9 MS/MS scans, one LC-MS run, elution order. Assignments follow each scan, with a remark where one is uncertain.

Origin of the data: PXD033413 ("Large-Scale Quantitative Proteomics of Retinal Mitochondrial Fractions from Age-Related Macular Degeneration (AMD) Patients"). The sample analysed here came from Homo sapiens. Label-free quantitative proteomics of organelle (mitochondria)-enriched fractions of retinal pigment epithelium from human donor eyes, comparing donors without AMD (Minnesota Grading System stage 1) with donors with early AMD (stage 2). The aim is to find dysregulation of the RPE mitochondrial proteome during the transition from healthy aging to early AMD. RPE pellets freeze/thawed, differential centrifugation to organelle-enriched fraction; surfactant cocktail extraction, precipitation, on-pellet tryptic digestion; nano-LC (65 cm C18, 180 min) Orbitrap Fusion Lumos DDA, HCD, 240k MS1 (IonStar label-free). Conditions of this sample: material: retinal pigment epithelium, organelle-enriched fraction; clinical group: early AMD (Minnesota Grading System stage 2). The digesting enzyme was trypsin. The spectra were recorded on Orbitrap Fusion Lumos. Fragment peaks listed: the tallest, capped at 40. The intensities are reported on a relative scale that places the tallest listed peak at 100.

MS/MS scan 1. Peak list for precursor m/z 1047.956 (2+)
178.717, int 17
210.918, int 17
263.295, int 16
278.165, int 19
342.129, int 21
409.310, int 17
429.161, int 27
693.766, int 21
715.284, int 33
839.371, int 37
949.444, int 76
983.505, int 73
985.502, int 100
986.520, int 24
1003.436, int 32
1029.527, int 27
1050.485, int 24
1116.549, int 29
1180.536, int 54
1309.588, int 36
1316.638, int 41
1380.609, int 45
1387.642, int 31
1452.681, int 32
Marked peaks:
m/z 839.371: y8
m/z 1180.536: y11 +MPI
m/z 1309.588: y12 +E
m/z 1380.609: y13 +A
m/z 429.161: b4
m/z 715.284: b7 +SQA
m/z 985.502: y10-CH4SO
m/z 1116.549: y11-CH4SO
m/z 342.129: int PED
Sequence: SPEDSQAAEMPIGSM(ox)TASNR
Est. probability: 0.90
Chemical formula: C82H135N25O35S2
Backbone bonds with an ion: 5 of 19
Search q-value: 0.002
Neutral mass: 2093.897 Da

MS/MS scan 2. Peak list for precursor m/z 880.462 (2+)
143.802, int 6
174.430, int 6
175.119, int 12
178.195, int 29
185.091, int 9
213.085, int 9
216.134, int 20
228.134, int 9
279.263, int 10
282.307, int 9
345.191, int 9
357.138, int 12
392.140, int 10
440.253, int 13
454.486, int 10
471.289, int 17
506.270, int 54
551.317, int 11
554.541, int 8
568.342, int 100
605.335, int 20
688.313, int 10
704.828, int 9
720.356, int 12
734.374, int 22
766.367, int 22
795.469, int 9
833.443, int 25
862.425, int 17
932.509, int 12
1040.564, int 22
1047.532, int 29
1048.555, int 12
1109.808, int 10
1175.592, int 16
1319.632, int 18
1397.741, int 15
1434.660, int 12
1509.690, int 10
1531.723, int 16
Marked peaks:
m/z 471.289: y4
m/z 568.342: y5 +P
m/z 795.469: y7 +NL
m/z 1040.564: y10 +SAS
m/z 1397.741: y13 +DEL
m/z 216.134: b2 +SK
m/z 720.356: b6
m/z 551.317: y5-NH3
m/z 345.191: b3-H2O
Sequence: SKFDELSASNLPPNLK
Est. probability: 0.90
Chemical formula: C78H126N20O26
Backbone bonds with an ion: 6 of 15
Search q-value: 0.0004
Neutral mass: 1758.909 Da

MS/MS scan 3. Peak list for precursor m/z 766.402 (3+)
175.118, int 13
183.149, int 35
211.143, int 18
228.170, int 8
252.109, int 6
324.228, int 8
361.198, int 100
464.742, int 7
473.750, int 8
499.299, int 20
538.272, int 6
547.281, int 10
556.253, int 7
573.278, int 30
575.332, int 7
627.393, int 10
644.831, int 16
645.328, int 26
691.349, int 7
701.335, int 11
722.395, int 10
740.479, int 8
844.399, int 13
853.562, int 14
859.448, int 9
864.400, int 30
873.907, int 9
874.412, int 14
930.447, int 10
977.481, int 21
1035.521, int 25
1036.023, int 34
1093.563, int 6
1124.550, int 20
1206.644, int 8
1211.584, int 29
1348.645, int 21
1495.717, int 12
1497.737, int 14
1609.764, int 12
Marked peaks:
m/z 175.118: y1 +R
m/z 361.198: y2 +W
m/z 573.278: y4 +PD
m/z 701.335: y5 +Q
m/z 864.400: y6 +Y
m/z 977.481: y7 +L
m/z 1124.550: y8 +F
m/z 1211.584: y9 +S
m/z 1348.645: y10 +H
m/z 1495.717: y11 +F
m/z 1609.764: y12 +N
m/z 873.907: y13^2+ +H
m/z 930.447: y14^2+ +L
m/z 1035.521: y16^2+ +PL
m/z 228.170: b2 +KV
m/z 556.253: y4-NH3
m/z 211.143: b2-NH3
m/z 252.109: int HN
m/z 324.228: int PLL
m/z 575.332: int PLLHN
m/z 722.395: int PLLHNF
m/z 874.412: y13^2+ iso1
m/z 1036.023: y16^2+ iso1
Sequence: KVPLLHNFHSFLYQPDWR
Est. probability: 0.99
Chemical formula: C111H157N29O25
Backbone bonds with an ion: 14 of 17
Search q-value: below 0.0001
Neutral mass: 2296.184 Da

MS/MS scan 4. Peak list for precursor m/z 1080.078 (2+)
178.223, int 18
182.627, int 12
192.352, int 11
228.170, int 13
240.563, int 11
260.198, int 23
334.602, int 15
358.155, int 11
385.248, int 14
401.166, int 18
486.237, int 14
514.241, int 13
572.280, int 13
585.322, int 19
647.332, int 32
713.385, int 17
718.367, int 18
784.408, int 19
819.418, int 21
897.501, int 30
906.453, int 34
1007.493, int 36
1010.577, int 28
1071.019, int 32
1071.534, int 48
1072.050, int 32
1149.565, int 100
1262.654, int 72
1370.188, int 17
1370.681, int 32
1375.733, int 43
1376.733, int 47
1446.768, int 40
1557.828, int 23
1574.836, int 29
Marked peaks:
m/z 260.198: y2 +IK
m/z 647.332: y6
m/z 718.367: y7 +A
m/z 819.418: y8 +T
m/z 906.453: y9 +S
m/z 1007.493: y10 +T
m/z 1149.565: y12 +AA
m/z 1262.654: y13 +L
m/z 1375.733: y14 +L
m/z 1446.768: y15 +A
m/z 1574.836: y16 +Q
m/z 228.170: b2 +VK
m/z 585.322: b5 +DEL
m/z 713.385: b6 +Q
m/z 784.408: b7 +A
m/z 897.501: b8 +L
m/z 1010.577: b9 +L
m/z 1557.828: y16-NH3
m/z 1376.733: y14 iso1
Sequence: VKDELQALLAATSTAGSQDIK
Est. probability: 0.99
Chemical formula: C92H159N25O34
Backbone bonds with an ion: 12 of 20
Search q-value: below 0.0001
Neutral mass: 2158.141 Da

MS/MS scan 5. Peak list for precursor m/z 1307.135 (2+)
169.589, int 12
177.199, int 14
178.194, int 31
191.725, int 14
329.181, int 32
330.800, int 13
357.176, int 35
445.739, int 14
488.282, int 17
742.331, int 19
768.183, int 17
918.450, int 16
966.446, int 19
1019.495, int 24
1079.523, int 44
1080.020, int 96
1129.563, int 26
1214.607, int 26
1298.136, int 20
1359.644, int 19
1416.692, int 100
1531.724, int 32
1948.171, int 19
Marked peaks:
m/z 488.282: y4
m/z 918.450: y8
m/z 1019.495: y9 +T
m/z 1416.692: y13
m/z 1531.724: y14 +D
m/z 1079.523: y19^2+
m/z 357.176: b4
m/z 329.181: a4
m/z 1298.136: prec-H2O^2+
m/z 1080.020: y19^2+ iso1
Sequence: ADGIVPETWIDGPKDTSVEDALER
Est. probability: 0.90
Chemical formula: C113H177N29O42
Backbone bonds with an ion: 7 of 23
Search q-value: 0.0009
Neutral mass: 2612.255 Da

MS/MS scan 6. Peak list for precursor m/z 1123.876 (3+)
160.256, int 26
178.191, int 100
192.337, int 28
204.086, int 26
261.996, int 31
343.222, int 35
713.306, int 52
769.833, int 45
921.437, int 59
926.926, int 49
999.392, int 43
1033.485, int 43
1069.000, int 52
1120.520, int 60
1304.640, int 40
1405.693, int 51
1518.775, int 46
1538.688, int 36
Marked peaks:
m/z 921.437: y8
m/z 1120.520: y10 +AQ
m/z 1304.640: y12 +AI
m/z 1405.693: y13 +T
m/z 1518.775: y14 +I
m/z 1033.485: b19^2+
m/z 1069.000: b20^2+ +A
Sequence: EALPGPHYYTWGDHGGIITAIAQGMETNELK
Est. probability: 0.60
Other contenders: another sequence or form (0.40)
Neutral mass: 3368.606 Da

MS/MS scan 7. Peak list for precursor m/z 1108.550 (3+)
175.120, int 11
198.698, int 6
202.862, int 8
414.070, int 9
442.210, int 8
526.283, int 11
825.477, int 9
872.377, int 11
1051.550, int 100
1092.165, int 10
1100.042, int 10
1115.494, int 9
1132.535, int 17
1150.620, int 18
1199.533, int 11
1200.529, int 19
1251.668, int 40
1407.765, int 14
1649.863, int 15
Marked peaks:
m/z 175.120: y1 +R
m/z 1051.550: y9
m/z 526.283: y9^2+
m/z 1150.620: y10 +V
m/z 1251.668: y11 +T
m/z 1407.765: y13 +GV
m/z 1649.863: y16 +GAN
m/z 872.377: b8
m/z 1132.535: b10 +FI
m/z 442.210: int IC(cam)PA
Sequence: LGC(cam)EDSPIFIC(cam)PALTGANGVTVPEEGLTLHR
Est. probability: 0.90
Chemical formula: C144H231N39O47S2
Backbone bonds with an ion: 8 of 30
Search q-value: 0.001
Neutral mass: 3322.628 Da

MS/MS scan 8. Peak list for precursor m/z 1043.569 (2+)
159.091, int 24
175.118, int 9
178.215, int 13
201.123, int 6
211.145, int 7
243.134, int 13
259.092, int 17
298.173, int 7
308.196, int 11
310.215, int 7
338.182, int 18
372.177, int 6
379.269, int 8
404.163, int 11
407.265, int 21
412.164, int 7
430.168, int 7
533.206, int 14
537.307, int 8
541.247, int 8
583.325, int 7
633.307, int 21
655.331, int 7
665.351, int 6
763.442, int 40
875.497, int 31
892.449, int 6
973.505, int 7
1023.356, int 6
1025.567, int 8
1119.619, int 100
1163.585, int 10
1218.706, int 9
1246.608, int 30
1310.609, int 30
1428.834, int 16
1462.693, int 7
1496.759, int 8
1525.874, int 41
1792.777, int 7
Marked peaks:
m/z 537.307: y4
m/z 665.351: y5 +Q
m/z 875.497: y7 +PL
m/z 1119.619: y9 +PF
m/z 1218.706: y10 +V
m/z 1428.834: y12 +PL
m/z 1525.874: y13 +P
m/z 763.442: y13^2+
m/z 201.123: b2 +IS
m/z 211.145: int PL
m/z 308.196: int PPL
m/z 310.215: int PLV
m/z 407.265: int PPLV
m/z 583.325: int PFPLQ
m/z 159.091: imm(W)
Sequence: ISWSSPPLVPFPLQYQVK
Est. probability: 0.90
Chemical formula: C102H152N22O25
Backbone bonds with an ion: 8 of 17
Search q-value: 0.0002
Neutral mass: 2085.123 Da

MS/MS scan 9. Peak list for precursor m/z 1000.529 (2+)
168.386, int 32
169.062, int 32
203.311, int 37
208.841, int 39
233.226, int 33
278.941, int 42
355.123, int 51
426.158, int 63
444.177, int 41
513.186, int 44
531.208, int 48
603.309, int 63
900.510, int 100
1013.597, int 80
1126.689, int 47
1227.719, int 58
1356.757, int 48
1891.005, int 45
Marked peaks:
m/z 603.309: y6
m/z 900.510: y9 +ALL
m/z 1013.597: y10 +L
m/z 1126.689: y11 +L
m/z 1227.719: y12 +T
m/z 1356.757: y13 +E
m/z 444.177: b5
m/z 531.208: b6 +S
m/z 355.123: b4-H2O
m/z 426.158: b5-H2O
m/z 513.186: b6-H2O
Sequence: (pyro)-QSSSASLETLLALLQAEGAK
Est. probability: 0.90
Chemical formula: C86H146N22O32
Backbone bonds with an ion: 8 of 19
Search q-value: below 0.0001
Neutral mass: 1999.043 Da